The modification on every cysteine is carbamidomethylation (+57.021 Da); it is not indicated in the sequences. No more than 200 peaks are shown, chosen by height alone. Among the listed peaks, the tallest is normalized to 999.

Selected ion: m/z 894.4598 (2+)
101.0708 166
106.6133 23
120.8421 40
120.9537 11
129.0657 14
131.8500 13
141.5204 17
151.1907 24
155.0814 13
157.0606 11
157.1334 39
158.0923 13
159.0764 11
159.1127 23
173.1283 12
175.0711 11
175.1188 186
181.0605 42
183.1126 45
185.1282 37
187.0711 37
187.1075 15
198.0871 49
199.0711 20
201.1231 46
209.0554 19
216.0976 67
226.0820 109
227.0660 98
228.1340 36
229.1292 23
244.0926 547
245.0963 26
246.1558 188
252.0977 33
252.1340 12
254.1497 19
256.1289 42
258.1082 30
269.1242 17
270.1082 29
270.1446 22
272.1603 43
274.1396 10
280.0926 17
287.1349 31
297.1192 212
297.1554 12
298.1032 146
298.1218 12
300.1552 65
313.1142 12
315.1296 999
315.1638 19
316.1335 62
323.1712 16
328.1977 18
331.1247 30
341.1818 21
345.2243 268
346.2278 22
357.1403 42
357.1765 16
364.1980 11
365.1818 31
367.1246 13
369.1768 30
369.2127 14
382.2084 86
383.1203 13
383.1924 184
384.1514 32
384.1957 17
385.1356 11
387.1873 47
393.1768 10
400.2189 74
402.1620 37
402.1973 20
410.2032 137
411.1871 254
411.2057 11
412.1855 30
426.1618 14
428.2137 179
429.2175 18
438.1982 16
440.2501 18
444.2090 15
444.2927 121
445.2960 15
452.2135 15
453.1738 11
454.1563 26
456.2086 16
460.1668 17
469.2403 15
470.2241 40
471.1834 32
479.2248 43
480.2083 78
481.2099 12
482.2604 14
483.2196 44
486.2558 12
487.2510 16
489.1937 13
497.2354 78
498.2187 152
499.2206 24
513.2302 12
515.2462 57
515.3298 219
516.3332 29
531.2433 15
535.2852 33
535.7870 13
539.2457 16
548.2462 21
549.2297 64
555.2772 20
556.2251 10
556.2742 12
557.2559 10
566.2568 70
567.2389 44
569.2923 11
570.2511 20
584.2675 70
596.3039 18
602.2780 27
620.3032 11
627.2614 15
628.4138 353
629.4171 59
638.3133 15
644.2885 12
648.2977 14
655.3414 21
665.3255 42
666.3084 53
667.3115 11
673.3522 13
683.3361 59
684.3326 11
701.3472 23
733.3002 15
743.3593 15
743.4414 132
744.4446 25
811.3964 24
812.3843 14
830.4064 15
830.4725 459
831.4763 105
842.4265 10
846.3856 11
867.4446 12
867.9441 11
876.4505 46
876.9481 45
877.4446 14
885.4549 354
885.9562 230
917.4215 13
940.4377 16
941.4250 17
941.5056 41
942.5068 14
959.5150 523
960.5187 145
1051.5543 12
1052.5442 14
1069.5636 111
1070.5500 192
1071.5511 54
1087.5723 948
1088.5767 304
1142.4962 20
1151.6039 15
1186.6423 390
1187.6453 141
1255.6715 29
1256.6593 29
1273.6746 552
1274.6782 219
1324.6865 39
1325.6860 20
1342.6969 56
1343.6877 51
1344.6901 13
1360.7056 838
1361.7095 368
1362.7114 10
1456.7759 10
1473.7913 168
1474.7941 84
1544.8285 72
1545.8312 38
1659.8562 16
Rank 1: QDALSSVQESDIAVVAR (high)
Monoisotopic mass: 1786.9061 Da; Intensity explained: 84%; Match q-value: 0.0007; Protein match: Apolipoprotein C-III (Apoc3, P33622); Residues: 44-60; Termini: one end was not made by the enzyme; Residues whose order the peaks leave open: none
Ions assigned: 175.1188 -> y1 | 246.1558 -> y2 | 345.2243 -> y3 | 444.2927 -> y4 | 515.3298 -> y5 | 628.4138 -> y6 | 743.4414 -> y7 | 830.4725 -> y8 | 959.5150 -> y9 | 1087.5723 -> y10 | 1186.6423 -> y11 | 1273.6746 -> y12 | 1360.7056 -> y13 | 1473.7913 -> y14 | 1544.8285 -> y15 | 1659.8562 -> y16 | 244.0926 -> b2 | 315.1296 -> b3 | 428.2137 -> b4 | 515.2462 -> b5 | 602.2780 -> b6 | 701.3472 -> b7 | 158.0923 -> y1-NH3 | 229.1292 -> y2-NH3 | 328.1977 -> y3-NH3 | 941.5056 -> y9-H2O | 1069.5636 -> y10-H2O | 1070.5500 -> y10-NH3 | 535.2852 -> y10-H2O^2 | 1255.6715 -> y12-H2O | 1342.6969 -> y13-H2O | 1456.7759 -> y14-NH3 | 226.0820 -> b2-H2O | 227.0660 -> b2-NH3 | 297.1192 -> b3-H2O | 298.1032 -> b3-NH3 | 410.2032 -> b4-H2O | 411.1871 -> b4-NH3 | 497.2354 -> b5-H2O | 498.2187 -> b5-NH3 | 584.2675 -> b6-H2O | 683.3361 -> b7-H2O | 811.3964 -> b8-H2O | 812.3843 -> b8-NH3 | 940.4377 -> b9-H2O | 941.4250 -> b9-NH3 | 1142.4962 -> b11-H2O | 101.0708 -> a1 | 216.0976 -> a2 | 287.1349 -> a3 | 400.2189 -> a4 | 487.2510 -> a5 | 673.3522 -> a7 | 885.4549 -> precursor-H2O^2 | 157.0606 -> int SS-H2O | 157.1334 -> int AL-CO | 159.0764 -> int DA-CO | 159.1127 -> int SV-CO | 173.1283 -> int LS-CO | 175.0711 -> int SS | 183.1126 -> int LS-H2O | 185.1282 -> int AL | 187.0711 -> int DA | 187.1075 -> int SV | 201.1231 -> int LS | 228.1340 -> int VQ | 254.1497 -> int ALS-H2O | 256.1289 -> int SSV-H2O | 258.1082 -> int QE | 272.1603 -> int ALS | 274.1396 -> int SSV | 297.1554 -> int SVQ-H2O | 300.1552 -> int DAL | 315.1638 -> int SVQ | 357.1765 -> int VQE | 387.1873 -> int DALS | 402.1973 -> int SSVQ | 444.2090 -> int SVQE | 460.1668 -> int QESD | 245.0963 -> b2 iso1 | 298.1218 -> b3-H2O iso1 | 316.1335 -> b3 iso1 | 346.2278 -> y3 iso1 | 411.2057 -> b4-H2O iso1 | 429.2175 -> b4 iso1 | 445.2960 -> y4 iso1 | 499.2206 -> b5-NH3 iso1 | 516.3332 -> y5 iso1 | 535.7870 -> y10-H2O^2 iso1 | 629.4171 -> y6 iso1 | 744.4446 -> y7 iso1 | 831.4763 -> y8 iso1 | 885.9562 -> precursor-H2O^2 iso1 | 942.5068 -> y9-H2O iso1 | 960.5187 -> y9 iso1 | 1071.5511 -> y10-NH3 iso1 | 1088.5767 -> y10 iso1 | 1187.6453 -> y11 iso1 | 1274.6782 -> y12 iso1 | 1361.7095 -> y13 iso1 | 1362.7114 -> y13 iso2 | 1474.7941 -> y14 iso1 | 1545.8312 -> y15 iso1

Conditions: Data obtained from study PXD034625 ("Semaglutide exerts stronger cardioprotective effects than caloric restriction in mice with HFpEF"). The sample was obtained from Mus musculus. Peptides were generated by digestion with trypsin. Which fragmentation method? HCD.